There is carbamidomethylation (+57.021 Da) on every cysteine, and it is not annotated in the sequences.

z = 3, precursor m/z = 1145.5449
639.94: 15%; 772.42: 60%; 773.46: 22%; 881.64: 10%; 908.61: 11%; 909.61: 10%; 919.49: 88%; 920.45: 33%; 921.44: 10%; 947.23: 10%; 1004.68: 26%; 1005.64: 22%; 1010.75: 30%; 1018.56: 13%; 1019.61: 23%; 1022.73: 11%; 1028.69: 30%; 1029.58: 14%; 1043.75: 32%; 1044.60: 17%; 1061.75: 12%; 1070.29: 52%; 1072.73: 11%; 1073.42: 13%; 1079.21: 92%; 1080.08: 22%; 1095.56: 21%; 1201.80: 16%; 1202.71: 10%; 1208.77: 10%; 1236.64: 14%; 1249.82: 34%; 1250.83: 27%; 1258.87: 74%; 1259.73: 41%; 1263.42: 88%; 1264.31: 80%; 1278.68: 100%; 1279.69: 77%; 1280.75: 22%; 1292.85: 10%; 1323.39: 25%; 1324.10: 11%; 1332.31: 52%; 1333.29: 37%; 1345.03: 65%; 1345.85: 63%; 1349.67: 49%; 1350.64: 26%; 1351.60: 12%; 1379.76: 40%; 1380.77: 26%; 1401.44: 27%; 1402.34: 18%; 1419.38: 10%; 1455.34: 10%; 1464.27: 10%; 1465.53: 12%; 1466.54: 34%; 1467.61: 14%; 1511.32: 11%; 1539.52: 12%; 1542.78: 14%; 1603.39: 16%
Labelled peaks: y11++ = 639.94, y7 = 772.42, y7 M+1 = 773.46, b15++ = 881.64, y8 = 919.49, y8 M+1 = 920.45, b16++ = 947.23, y9 = 1018.56, b17-H2O++ = 1019.61, b17++ = 1028.69, y18++ = 1043.75, b18++ = 1079.21, b10 = 1236.64, b21-H2O++ = 1249.82, b21++ = 1258.87, y11 = 1278.68, y11 M+1 = 1279.69, b22++ = 1332.31, b11 = 1349.67, b11 M+1 = 1350.64, y12 = 1379.76, y13 = 1542.78
Proposed peptide: LTAACFDRWDLPLSDMYTPYVFPSENGLR
Confidence: 0.90
Mods: only the fixed ones | Calculated monoisotopic mass: 3433.6111 Da | Bond coverage: 9 of 28 | Observed mass: 3433.613 Da

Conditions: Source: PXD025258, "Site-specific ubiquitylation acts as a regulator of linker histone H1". The sample: method: intact protein mass, micrOTOF II ESI-TOF. Proteins were cut into peptides with trypsin. Fragment ions were generated by CID. Expect fragment mass errors of up to 0.5 m/z.